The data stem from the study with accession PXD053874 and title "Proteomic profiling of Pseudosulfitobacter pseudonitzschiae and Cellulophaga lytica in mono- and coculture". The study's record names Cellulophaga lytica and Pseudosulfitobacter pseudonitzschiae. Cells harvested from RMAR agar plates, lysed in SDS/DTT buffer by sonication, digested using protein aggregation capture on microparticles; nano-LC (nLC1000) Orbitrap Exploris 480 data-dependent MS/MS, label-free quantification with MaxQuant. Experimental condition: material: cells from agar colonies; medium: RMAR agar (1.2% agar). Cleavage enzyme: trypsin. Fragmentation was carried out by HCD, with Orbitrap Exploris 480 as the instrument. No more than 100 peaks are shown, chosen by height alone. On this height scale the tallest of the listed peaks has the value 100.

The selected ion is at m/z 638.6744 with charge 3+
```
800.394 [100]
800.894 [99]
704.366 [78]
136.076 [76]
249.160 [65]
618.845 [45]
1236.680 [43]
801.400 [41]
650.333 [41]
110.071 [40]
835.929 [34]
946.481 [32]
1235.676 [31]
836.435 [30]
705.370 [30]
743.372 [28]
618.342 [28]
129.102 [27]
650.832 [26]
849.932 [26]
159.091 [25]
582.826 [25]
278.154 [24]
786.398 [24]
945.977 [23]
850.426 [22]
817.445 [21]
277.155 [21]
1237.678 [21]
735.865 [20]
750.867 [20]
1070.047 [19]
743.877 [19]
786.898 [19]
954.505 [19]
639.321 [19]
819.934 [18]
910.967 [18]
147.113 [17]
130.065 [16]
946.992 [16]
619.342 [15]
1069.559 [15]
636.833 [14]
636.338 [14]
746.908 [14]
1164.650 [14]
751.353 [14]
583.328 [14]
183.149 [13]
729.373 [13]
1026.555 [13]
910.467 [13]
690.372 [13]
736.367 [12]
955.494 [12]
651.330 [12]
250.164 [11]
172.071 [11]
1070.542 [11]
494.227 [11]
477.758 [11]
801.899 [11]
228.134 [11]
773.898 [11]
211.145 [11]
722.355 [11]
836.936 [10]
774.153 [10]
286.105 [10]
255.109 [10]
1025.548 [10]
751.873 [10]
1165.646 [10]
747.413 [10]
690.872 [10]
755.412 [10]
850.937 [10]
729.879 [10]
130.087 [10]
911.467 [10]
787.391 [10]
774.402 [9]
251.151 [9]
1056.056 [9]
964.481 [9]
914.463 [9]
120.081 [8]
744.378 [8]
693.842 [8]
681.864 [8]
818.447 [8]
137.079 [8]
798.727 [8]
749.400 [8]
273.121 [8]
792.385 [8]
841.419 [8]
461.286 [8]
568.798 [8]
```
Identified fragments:
- y8, 1025.548
- y10 +PI, 1235.676
- y10^2, 618.342
- b2 +LY, 277.155
- a2, 249.160
- immonium F, 120.081
- immonium Y, 136.076
- immonium Y 13C, 137.079
- a2 13C, 250.164
- y8 13C, 1026.555
- y10 13C, 1236.680
- y10 13C2, 1237.678
Peptide candidates: {"LYESSVPIFEKFGIER": 0.90}
PTMs: none
Chemical formula: C90H136N20O26
Calculated mass: 1912.9935 Da
Precursor mass error: +4.1 ppm
Matched intensity: 17%
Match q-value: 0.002
Protein match: Ribonuclease, Rne/Rng family (Celly_1029, F0RE96)
Measured neutral mass: 1913.001 Da
Residues the ladder does not order: L1-Y2, E3-V6, P7-I8, F9-R16